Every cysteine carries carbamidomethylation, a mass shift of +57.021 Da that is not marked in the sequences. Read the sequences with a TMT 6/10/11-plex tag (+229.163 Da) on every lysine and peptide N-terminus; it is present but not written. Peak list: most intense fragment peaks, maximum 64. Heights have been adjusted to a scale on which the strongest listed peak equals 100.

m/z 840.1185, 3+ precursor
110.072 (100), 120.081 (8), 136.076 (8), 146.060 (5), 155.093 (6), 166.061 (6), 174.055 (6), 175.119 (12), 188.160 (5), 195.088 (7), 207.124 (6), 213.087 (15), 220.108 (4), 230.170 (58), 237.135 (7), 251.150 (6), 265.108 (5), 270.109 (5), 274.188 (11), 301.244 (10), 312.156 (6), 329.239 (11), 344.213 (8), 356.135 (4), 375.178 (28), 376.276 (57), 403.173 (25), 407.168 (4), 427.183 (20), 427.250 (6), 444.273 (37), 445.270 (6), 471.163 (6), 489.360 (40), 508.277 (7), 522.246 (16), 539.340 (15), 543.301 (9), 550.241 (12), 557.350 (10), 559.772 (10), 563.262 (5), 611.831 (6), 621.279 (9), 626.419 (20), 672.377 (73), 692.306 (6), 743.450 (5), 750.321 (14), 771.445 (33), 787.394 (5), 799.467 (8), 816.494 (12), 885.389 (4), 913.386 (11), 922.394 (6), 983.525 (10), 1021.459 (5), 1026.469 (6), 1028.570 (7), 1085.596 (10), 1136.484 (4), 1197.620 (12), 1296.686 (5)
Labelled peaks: 110.072 -> imm(H) | 195.088 -> internal-HG | 213.087 -> internal-PD | 230.170 -> intact tag | 237.135 -> internal-VH | 251.150 -> internal-HL | 270.109 -> internal-GPD | 301.244 -> a1 | 312.156 -> internal-DVP | 329.239 -> b1 | 376.276 -> y1 | 407.168 -> internal-HGPD | 427.183 -> internal-DVPD | 489.360 -> y2 | 539.340 -> b3-H2O | 543.301 -> y7++ | 557.350 -> b3 | 611.831 -> y8++ | 626.419 -> y3 | 672.377 -> b4 | 743.450 -> a5 | 771.445 -> b5 | 799.467 -> y4-NH3 | 816.494 -> y4 | 983.525 -> b7 | 1028.570 -> y6 | 1085.596 -> y7 | 1197.620 -> b9 | 1296.686 -> b10
Peptide: VDIDVPDVDVHGPDW[Trp->Kynurenin]HLK - probable
Modifications: oxidation to kynurenine on W15 | Calculated monoisotopic mass: 2517.3269 Da | Matched intensity: 64% | Bonds covered: 13 of 17 | Protein: AHNAK nucleoprotein (Ahnak, E9Q616) | Protein's organism: Mus musculus | Measured neutral mass: 2517.334 Da | Order taken from the database: D2-I3, P6-D7, V8-D9, P13-D14

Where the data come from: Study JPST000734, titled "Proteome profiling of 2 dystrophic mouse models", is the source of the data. The sample was sourced from Mus musculus. Recorded for this sample: strain: C57BL/6 background; material: tibialis anterior muscle; health: mixed: healthy and Duchenne muscular dystrophy models; time: 80 weeks of age; multiplexed genotypes: wild type, mdx, mdx52 (3 mice each); fraction: IEF fraction 31. The enzyme used for digestion was trypsin. Tandem mass spectra were obtained on Q Exactive by means of HCD fragmentation.